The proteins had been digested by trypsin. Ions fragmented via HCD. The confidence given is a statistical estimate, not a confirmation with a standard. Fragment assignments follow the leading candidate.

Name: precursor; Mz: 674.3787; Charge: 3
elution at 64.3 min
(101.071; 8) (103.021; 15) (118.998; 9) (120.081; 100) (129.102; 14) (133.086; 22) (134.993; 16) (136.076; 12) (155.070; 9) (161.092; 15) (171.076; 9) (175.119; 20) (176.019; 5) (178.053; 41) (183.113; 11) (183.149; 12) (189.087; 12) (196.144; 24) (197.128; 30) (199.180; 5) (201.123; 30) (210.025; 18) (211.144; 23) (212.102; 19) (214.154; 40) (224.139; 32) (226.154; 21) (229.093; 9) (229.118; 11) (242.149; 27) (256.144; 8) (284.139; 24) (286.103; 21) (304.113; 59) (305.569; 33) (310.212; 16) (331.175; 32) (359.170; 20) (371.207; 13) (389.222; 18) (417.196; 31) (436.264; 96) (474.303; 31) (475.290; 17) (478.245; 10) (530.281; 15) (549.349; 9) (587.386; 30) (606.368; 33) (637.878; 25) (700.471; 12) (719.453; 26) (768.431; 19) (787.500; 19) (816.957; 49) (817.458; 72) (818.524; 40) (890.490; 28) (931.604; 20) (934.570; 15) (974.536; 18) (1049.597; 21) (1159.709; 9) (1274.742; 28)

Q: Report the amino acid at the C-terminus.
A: Arginine [R].

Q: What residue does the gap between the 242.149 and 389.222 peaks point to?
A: Peak-to-peak difference 147.073; matches phenylalanine (F), residue mass 147.068.

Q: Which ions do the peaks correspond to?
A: 175.119 y1, 474.303 y4, 587.386 y5, 700.471 y6, 787.500 y7, 934.570 y8, 1049.597 y9, 1274.742 y11, 637.878 y11++, 768.431 y14++, 816.957 y15++, 890.490 y16++, 242.149 b2, 389.222 b3, 224.139 b2-H2O, 371.207 b3-H2O, 101.071 a1, 214.154 a2, 212.102 int. PGG, 359.170 int. FPGG, 120.081 immonium F, 817.458 y15++ M+1

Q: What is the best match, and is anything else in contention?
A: QLFPGGFPKDFSLLTVVR (confident, 99%)

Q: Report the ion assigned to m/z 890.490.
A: The peak at m/z 890.490 is the ion y16++, which here means the last 16 residues (FPGGFPKDFSLLTVVR), charge 2+.